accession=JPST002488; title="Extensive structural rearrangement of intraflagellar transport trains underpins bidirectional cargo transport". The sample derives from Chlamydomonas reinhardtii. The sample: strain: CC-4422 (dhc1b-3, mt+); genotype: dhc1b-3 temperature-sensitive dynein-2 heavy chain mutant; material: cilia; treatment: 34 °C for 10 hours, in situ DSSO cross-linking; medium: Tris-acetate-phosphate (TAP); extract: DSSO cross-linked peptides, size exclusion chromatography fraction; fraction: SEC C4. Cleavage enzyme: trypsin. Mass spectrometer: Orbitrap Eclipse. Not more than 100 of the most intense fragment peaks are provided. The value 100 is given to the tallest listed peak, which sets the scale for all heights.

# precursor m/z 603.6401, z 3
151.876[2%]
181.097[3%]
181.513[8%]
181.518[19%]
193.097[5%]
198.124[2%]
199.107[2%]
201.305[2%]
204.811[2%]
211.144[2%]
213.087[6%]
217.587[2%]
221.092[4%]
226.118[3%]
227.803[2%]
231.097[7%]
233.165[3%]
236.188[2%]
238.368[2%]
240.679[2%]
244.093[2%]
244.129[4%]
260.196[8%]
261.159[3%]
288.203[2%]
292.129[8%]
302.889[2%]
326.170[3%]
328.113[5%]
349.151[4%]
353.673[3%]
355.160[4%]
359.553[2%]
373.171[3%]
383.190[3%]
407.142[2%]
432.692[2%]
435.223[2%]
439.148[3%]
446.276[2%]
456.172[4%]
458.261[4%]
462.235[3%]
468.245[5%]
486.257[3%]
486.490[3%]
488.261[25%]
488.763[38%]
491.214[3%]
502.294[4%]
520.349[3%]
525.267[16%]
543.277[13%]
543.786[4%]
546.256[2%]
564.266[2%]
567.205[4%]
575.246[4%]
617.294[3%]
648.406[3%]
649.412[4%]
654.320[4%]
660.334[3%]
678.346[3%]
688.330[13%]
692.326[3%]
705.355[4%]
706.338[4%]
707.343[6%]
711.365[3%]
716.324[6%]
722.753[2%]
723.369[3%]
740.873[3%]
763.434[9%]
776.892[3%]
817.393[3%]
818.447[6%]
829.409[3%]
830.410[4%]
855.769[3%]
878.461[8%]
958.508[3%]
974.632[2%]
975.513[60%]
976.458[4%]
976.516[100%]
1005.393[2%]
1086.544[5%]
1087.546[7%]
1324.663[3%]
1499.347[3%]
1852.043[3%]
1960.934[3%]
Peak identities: b3-H2O 226.118, b3 244.129, y2 260.196, int PDD 328.113, int GYQ 349.151, b4-H2O 355.160, b4 373.171, int QPDD 456.172, a5 458.261, int LGYQ 462.235, b5-H2O 468.245, b5 486.257, y8++ 488.261, y4 520.349, b6-H2O 525.267, b6 543.277, y5 648.406, a7 678.346, b7-H2O 688.330, b7 706.338, int PDDQFL 716.324, y6 763.434, y7 878.461, y8 975.513, y9-NH3 1086.544
Assignment: AATELGYQPDDQFLLK, high
Mods: none
Monoisotopic mass: 1807.8992 Da
Mass error: -0.4 ppm
Explained intensity: 37%
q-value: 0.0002